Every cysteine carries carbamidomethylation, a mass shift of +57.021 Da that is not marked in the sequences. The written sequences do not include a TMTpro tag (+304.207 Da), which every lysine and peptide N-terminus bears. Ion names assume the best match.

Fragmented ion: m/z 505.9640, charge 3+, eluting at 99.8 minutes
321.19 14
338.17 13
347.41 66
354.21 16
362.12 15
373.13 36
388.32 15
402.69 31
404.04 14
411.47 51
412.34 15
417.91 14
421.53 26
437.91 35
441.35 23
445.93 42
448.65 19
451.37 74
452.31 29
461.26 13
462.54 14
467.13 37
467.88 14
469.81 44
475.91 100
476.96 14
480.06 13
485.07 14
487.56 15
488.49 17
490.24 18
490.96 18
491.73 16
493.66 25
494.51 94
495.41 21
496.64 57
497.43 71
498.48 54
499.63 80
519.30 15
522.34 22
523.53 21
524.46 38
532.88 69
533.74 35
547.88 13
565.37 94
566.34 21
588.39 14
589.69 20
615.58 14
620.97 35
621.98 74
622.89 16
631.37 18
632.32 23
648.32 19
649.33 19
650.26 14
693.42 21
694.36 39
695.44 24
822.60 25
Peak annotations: y1 +K at 451.37, y3 +QN at 693.42, y4++ +Q at 411.47, b3 +FLE at 694.36, y5++ or b5++ at 475.91, y2 or b2 at 565.37, parent-H2O+++ at 499.63
Top candidate: FLEQQNK picked at isotope +1
Reliability: weak
Neutral mass: 1514.870 Da (M+1 peak)

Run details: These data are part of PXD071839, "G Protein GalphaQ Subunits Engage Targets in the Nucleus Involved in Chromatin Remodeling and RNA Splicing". The sample material stems from Homo sapiens. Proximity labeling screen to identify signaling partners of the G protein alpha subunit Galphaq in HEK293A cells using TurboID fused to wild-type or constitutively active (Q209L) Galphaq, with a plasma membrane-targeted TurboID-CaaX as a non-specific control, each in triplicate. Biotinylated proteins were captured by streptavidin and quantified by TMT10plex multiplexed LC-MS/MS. Sample conditions: strain: HEK293A; material: cells; extract: streptavidin pulldown of biotinylated proteins; multiplexed conditions: Galphaq(Q209L)-TurboID, Galphaq(wild type)-TurboID, TurboID-CaaX control. Protein digestion was performed with trypsin. Measured on Orbitrap Fusion (CID). Fragment tolerance: 0.5 m/z.